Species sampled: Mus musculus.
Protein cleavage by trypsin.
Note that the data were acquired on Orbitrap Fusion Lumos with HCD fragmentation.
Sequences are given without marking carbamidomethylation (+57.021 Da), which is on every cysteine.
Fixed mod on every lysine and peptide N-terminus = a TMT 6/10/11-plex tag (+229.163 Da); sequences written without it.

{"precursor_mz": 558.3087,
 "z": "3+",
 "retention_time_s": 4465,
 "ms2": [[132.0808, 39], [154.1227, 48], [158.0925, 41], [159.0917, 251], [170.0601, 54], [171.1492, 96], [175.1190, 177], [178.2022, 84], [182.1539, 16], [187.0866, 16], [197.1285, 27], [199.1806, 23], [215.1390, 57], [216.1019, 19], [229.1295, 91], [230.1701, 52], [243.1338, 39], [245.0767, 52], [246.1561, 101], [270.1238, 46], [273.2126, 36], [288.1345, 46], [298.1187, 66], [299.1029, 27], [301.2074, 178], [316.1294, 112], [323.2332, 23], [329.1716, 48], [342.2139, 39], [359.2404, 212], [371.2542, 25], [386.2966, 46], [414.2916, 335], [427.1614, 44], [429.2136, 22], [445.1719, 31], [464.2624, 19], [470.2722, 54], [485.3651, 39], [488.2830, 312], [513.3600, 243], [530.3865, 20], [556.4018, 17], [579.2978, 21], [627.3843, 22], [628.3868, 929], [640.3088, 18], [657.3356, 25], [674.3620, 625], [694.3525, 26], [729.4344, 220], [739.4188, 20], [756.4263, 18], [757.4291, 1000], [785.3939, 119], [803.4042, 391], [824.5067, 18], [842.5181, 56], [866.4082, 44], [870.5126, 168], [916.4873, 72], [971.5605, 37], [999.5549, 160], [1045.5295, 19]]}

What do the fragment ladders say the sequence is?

The neutral mass calculated from the precursor m/z 558.3087 and charge 3+ is 1671.904 Da.

The y series goes from the C-terminus, and its starting value is water plus a proton (19.018):
y1 175.1190: +156.1012 = R
y2 246.1561: +71.0371 = A
y3 359.2404: +113.0843 = L/I
y4 488.2830: +129.0426 = E
y5 674.3620: +186.0790 = W
y6 803.4042: +129.0422 = E
y7 916.4873: +113.0831 = L/I
y8 1045.5295: +129.0422 = E
MH+ - last y ion: 627.38 = an unread stretch

b series from the N-terminal end, starting value H+ (1.007):
b1 301.2074: +300.2001 = A with the terminal +229.16
b2 414.2916: +113.0842 = L/I
b3 513.3600: +99.0684 = V
b4 628.3868: +115.0268 = D
b5 757.4291: +129.0423 = E
b6 870.5126: +113.0835 = L/I
b7 999.5549: +129.0423 = E

This spectrum was matched to ALVDELEWEIAR, which has a computed mass of 1671.903 Da. The masses do not tell L from I, so that choice is not read from the ladders.

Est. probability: 0.99
Marked peaks: y1 (175.1190) | y2 (246.1561) | y3 (359.2404) | y4 (488.2830) | y5 (674.3620) | y6 (803.4042) | y7 (916.4873) | y8 (1045.5295) | b1 (301.2074) | b2 (414.2916) | b3 (513.3600) | b4 (628.3868) | b5 (757.4291) | b6 (870.5126) | b7 (999.5549) | y1-17 (158.0925) | y2-17 (229.1295) | y3-17 (342.2139) | y4-18 (470.2722) | y5-17 (657.3356) | y5-17(2+) (329.1716) | y6-18 (785.3939) | b5-18 (739.4188) | a1 (273.2126) | a2 (386.2966) | a3 (485.3651) | a5 (729.4344) | a6 (842.5181) | a7 (971.5605) | int(EL-28) (215.1390) | int(EL) (243.1338) | int(DE) (245.0767) | int(EW-28) (288.1345) | int(EW-18) (298.1187) | int(EW) (316.1294) | int(EWE-18) (427.1614) | int(LEW) (429.2136) | int(EWE) (445.1719) | immonium W (159.0917) | intact tag (230.1701)